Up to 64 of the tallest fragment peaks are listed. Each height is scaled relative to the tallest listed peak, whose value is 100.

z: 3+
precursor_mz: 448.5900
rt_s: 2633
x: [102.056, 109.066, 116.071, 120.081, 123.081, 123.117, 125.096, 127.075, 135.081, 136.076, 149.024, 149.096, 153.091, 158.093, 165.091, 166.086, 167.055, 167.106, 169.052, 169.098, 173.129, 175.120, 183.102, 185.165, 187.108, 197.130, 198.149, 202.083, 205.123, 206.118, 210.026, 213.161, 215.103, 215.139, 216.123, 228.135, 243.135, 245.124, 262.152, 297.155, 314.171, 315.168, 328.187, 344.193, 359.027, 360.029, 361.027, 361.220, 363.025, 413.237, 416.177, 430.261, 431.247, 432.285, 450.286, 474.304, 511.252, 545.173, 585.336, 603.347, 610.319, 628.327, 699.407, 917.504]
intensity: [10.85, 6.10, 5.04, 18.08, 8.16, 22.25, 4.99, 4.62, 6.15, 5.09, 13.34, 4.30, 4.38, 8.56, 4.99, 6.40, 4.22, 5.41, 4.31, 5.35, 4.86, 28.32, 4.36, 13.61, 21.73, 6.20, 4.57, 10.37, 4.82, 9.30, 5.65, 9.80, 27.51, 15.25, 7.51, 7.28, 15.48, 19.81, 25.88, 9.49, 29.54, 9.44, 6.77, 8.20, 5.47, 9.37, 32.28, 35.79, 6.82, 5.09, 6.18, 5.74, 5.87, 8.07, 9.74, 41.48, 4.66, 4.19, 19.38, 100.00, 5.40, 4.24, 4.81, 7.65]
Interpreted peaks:
m/z 175.120: y(1)+ +R
m/z 262.152: y(2)+ +S
m/z 361.220: y(3)+ +V
m/z 474.304: y(4)+ +I
m/z 603.347: y(5)+ +E
m/z 917.504: y(8)+ +NSI
m/z 215.103: b(2)+ +VD
m/z 314.171: b(3)+ +V
m/z 628.327: b(6)+ +INS
m/z 158.093: y(1)-NH3+
m/z 245.124: y(2)-NH3+
m/z 344.193: y(3)-NH3+
m/z 585.336: y(5)-H2O+
m/z 699.407: y(6)-NH3+
m/z 610.319: b(6)-H2O+
m/z 187.108: a(2)+
m/z 185.165: internal-VI-CO
m/z 202.083: internal-NS
m/z 213.161: internal-VI
m/z 215.139: internal-IE-CO
m/z 228.135: internal-IN
m/z 243.135: internal-IE
m/z 297.155: internal-INS-H2O
m/z 315.168: internal-INS
m/z 328.187: internal-DVI
m/z 102.056: E immonium
Peptide candidates:
1. VDVINSIEIVSR [0.99]
Chemical formula: C58H102N16O20; Theoretical neutral mass: 1342.7456 Da; Bond coverage: 9 of 11; Measured neutral mass: 1342.748 Da

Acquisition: In terms of species, the sample is from Homo sapiens. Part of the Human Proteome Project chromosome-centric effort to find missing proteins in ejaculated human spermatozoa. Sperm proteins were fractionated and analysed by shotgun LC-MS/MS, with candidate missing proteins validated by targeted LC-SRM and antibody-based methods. Conditions of this sample: material: ejaculated spermatozoa. Digest: trypsin. Fragmentation technique: HCD.